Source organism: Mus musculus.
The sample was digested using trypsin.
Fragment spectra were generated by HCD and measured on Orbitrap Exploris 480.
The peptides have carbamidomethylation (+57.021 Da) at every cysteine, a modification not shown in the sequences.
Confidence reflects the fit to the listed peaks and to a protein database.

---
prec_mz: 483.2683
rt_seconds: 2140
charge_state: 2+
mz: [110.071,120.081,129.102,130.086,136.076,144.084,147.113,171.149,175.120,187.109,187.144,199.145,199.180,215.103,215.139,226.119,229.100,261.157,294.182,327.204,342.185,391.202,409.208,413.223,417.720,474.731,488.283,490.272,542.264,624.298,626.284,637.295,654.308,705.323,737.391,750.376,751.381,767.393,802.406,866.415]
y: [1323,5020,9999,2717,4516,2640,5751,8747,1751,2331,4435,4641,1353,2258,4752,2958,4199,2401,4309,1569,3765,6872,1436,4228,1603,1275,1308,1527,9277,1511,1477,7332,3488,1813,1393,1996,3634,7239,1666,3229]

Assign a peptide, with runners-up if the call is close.
VVLGTSN(deam)FK, near certain, 98%

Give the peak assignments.
F immonium = 120.08 | y_1-H2O = 129.10 | y_1-NH3 = 130.09 | y_1 = 147.11 | a_2 = 171.15 | b_2 = 199.15 | y_2 = 294.18 | y_3 = 409.21 | y_6 = 654.31 | y_7 = 767.39 | b_8-NH3 = 802.41

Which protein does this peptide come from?
Transferrin receptor protein 1 (Tfrc, Q62351), residues 490 to 498.